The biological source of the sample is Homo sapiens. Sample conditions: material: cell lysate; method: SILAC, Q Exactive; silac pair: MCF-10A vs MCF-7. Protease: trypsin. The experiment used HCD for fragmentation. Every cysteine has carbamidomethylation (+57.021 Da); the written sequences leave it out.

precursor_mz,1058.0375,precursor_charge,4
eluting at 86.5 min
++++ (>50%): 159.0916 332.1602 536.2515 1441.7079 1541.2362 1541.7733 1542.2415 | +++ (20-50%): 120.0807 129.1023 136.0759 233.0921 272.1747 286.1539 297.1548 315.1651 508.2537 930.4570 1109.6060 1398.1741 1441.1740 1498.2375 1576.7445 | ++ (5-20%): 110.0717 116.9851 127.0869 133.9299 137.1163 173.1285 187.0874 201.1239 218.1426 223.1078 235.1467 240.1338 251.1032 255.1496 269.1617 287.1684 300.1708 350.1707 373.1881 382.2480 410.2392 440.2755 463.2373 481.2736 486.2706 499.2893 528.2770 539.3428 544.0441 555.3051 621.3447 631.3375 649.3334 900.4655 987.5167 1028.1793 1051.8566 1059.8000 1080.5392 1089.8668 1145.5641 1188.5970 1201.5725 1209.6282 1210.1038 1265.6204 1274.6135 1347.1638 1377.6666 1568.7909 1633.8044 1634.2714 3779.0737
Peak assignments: imm. H = 110.0717, imm. F = 120.0807, y1-H2O = 129.1023, imm. Y = 136.0759, imm. W = 159.0916, SI-CO internal = 173.1285, SI internal = 201.1239, y5+++ = 218.1426, a2 = 223.1078, b2-H2O = 233.0921, b2 = 251.1032, WI-CO internal = 272.1747, VW internal = 286.1539, WI internal = 300.1708, IGGS internal = 315.1651, b3-H2O = 332.1602, b3 = 350.1707, SVW internal = 373.1881, y7-NH3++ = 410.2392, y3 = 440.2755, y12+++ = 463.2373, SVWI internal = 486.2706, a4 = 508.2537, b4 = 536.2515, y4 = 539.3428, y10++ = 555.3051, a5 = 621.3447, b5 = 649.3334, y17++ = 987.5167, y26+++ = 1028.1793, y27+++ = 1051.8566, y18++ = 1080.5392, y10 = 1109.6060, y20-NH3++ = 1201.5725, y20++ = 1210.1038, y21-NH3++ = 1265.6204, y23++ = 1398.1741, y24++ = 1441.7079, y25++ = 1498.2375, y26++ = 1541.7733, y28++ = 1633.8044
Proposed peptide: YSVWIGGSILASLSTFQQMWISKQ[+0.9840]EYDESGPSIVHRK
P(correct): 40%
Other possibilities: YSVWIGGSILASLSTFQQ[+0.9840]MWISKQEYDESGPSIVHRK (confidence 40%); YSVWIGGSILASLSTFQ[+0.9840]QMWISKQEYDESGPSIVHRK (confidence 15%); YSVWIGGSILASLSTFQQMWISKQEYDESGPSIVHRK as its M+1 isotope (confidence 5%)